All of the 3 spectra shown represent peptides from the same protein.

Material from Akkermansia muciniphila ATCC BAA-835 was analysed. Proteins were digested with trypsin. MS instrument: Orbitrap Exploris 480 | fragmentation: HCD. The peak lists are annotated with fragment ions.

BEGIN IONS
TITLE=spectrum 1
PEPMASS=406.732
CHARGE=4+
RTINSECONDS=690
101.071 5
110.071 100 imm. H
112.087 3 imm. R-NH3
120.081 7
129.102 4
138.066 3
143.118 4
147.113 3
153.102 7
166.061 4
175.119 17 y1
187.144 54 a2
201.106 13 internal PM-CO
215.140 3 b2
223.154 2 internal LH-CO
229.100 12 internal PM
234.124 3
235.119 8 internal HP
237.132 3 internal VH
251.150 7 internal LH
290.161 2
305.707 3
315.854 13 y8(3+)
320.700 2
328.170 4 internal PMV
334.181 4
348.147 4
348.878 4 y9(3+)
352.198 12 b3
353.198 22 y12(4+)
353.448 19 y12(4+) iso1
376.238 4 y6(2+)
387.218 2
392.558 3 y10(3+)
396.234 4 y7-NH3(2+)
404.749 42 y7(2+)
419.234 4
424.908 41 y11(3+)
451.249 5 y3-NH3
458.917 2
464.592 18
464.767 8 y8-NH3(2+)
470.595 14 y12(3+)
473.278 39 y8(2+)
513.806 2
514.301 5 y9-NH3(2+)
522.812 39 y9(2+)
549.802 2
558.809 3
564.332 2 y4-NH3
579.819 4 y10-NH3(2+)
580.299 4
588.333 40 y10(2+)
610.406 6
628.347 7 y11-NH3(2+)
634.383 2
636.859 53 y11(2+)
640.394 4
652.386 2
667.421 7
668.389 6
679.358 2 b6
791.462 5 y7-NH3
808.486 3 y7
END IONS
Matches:
1) TLHPMVHGGLLHRR - near certain, 99%

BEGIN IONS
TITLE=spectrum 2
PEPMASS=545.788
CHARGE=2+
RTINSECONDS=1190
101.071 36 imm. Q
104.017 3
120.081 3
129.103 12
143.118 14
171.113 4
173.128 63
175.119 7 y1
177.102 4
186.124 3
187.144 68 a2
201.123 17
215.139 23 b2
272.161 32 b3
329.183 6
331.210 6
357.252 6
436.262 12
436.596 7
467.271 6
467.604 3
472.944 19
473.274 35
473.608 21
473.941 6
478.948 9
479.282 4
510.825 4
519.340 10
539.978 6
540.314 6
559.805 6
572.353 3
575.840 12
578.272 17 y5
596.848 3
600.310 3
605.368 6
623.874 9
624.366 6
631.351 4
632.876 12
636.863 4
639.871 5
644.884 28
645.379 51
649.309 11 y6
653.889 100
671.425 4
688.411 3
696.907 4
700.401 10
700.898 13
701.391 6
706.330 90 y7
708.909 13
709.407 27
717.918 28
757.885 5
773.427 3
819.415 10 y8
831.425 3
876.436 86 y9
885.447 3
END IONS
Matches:
1) TLGIGAGQMSR - near certain, 99%

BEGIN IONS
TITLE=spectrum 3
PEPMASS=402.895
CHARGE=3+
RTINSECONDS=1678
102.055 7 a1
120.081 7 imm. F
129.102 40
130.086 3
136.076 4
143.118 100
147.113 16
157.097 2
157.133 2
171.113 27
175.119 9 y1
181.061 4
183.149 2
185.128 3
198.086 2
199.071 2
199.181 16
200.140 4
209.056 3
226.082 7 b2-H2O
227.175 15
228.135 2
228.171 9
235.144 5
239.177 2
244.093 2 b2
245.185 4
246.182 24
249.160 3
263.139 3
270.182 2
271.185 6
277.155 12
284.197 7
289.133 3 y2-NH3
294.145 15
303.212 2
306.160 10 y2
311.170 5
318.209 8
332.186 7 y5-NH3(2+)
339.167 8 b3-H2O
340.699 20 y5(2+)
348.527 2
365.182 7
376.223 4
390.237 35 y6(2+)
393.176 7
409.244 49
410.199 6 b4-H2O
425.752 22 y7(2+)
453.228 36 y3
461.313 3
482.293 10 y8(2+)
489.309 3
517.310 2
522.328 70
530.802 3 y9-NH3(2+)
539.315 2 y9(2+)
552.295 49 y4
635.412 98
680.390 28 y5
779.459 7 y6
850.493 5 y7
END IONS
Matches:
1) ENLAVKVFMR - near certain, 99%
Another precursor seems to contribute: GLIIYVK/2 at m/z 403.26, with y1 147.113, b2 171.113, y2 246.182, b3 284.197, y3 409.244, y4 522.328, y5 635.412

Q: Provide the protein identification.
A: Bifunctional purine biosynthesis protein PurH (purH, B2URE6).

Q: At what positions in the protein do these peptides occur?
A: TLHPMVHGGLLHRR (66-79), ENLAVKVFMR (171-180), TLGIGAGQMSR (426-436).

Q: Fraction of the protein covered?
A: 35 of 515 residues covered (7%).